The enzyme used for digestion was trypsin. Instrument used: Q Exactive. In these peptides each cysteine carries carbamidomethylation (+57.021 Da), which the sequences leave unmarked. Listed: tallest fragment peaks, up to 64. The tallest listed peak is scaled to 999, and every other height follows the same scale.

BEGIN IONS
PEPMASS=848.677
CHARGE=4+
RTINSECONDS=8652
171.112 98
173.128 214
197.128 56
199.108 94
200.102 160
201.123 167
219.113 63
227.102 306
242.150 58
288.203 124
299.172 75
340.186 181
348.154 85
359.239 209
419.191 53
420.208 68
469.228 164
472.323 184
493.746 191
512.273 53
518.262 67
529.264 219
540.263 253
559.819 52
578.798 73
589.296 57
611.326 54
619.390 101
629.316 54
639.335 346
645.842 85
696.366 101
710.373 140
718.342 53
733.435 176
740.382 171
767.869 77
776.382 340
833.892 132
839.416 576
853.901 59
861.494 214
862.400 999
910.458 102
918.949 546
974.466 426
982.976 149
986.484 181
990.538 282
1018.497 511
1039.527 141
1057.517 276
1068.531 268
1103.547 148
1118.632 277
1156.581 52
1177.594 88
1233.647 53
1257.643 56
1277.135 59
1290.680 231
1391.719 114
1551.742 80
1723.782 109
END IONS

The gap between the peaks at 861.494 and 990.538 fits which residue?
The gap comes to 129.044. The residue that fits is glutamate (E), residue mass 129.043.

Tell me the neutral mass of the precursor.
3390.679 Da; that is (m/z − 1.00728) times 4.

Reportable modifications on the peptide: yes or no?
Nope.

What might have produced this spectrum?
1. VTPEIEAVAEFAVAQLGDCTGDKEQNFLALR, probability 0.99

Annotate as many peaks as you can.
y2: 288.20
y3: 359.24
y4: 472.32
y5: 619.39
y6: 733.44
y7: 861.49
y8: 990.54
y9: 1118.63
y9^2+: 559.82
y10: 1233.65
y11: 1290.68
y11^2+: 645.84
y12: 1391.72
y12^2+: 696.37
y13: 1551.74
y13^2+: 776.38
y14^2+: 833.89
y15^2+: 862.40
y16^2+: 918.95
y17^2+: 982.98
y18^2+: 1018.50
y20^2+: 1103.55
b2: 201.12
b7: 740.38
b10: 1039.53
b12: 1257.64
y13-17^2+: 767.87
y17-17^2+: 974.47
a2: 173.13
internal-AV: 171.11
internal-TP: 199.11
internal-AQ: 200.10
internal-FA: 219.11
internal-PE: 227.10
internal-QL: 242.15
internal-VAQ: 299.17
internal-PEI: 340.19
internal-AEF: 348.15
internal-AEFA: 419.19
internal-PEIE: 469.23
internal-PEIEA: 540.26
internal-PEIEAV: 639.34